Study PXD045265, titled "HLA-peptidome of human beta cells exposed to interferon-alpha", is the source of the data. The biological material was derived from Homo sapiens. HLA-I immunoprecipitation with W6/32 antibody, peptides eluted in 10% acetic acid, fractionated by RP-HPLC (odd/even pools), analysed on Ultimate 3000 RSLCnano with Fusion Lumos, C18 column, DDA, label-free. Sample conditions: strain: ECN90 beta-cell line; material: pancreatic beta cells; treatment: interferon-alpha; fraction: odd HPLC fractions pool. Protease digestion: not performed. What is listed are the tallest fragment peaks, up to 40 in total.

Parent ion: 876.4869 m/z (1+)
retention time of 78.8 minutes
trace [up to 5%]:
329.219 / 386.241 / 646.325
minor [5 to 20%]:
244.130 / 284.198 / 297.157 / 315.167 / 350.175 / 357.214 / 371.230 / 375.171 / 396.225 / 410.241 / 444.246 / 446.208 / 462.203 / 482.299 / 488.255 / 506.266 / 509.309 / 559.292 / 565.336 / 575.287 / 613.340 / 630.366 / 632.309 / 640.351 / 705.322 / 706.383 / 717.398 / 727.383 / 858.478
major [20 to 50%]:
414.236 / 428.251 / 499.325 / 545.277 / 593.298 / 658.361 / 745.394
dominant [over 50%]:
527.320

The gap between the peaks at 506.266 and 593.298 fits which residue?
They sit 87.032 apart, and that matches serine (S) (residue mass 87.032).

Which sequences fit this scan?
AVISGVMSL (almost certain)

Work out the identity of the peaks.
244.13: int(SGV) | 284.20: b3 | 350.18: y3 | 357.21: int(VISG) | 371.23: b4 | 375.17: int(SGVM) | 410.24: b5-H2O | 428.25: b5 | 488.26: y5-H2O | 499.33: a6 | 506.27: y5 | 509.31: b6-H2O | 527.32: b6 | 575.29: y6-H2O | 593.30: y6 | 630.37: a7 | 640.35: b7-H2O | 658.36: b7 | 706.38: y7 | 717.40: a8 | 727.38: b8-H2O | 745.39: b8 | 858.48: parent-H2O

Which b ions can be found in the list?
b3, b4, b5, b6, b7 and b8.

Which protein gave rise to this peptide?
Apolipoprotein L6 (APOL6, Q9BWW8), residues 85 to 93.